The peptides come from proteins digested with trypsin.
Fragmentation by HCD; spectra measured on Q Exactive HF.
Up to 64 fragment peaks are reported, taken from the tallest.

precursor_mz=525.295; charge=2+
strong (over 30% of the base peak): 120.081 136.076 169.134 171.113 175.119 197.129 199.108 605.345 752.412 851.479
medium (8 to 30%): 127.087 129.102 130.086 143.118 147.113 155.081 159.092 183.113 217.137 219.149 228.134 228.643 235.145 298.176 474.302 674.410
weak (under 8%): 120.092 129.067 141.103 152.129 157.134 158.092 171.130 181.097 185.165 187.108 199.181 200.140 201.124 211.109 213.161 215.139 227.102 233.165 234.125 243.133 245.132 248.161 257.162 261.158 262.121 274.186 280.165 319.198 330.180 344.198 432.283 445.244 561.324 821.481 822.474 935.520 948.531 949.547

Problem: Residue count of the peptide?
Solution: The peptide has 9 residues.

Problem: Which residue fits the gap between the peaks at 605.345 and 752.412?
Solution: For a gap of 147.067, the match is phenylalanine (F), with residue mass 147.068.

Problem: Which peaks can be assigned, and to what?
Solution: y1 +R at 175.119 | y2 +V at 274.186 | y4 +SL at 474.302 | y5 +M at 605.345 | y6 +F at 752.412 | y7 +V at 851.479 | y8 +P at 948.531 | b2 +TP at 199.108 | b3 +V at 298.176 | b4 +F at 445.244 | y1-NH3 at 158.092 | y2-NH3 at 257.162 | b2-H2O at 181.097 | b3-H2O at 280.165 | a2 at 171.113 | int. PV-CO at 169.134 | int. SL-H2O at 183.113 | int. LV-CO at 185.165 | int. PV at 197.129 | int. SL at 201.124 | int. LV at 213.161 | int. PVF at 344.198 | immonium F at 120.081

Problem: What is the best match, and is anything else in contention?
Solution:
- TPVFMSLVR [99%]
Looks chimeric with: INFIELATK [z=2] - y1 at 147.113 | b2 at 228.134 | y2 at 248.161 | y3 at 319.198 | y4 at 432.283 | y5 at 561.324 | y6 at 674.410 | y7 at 821.481 | y8 at 935.520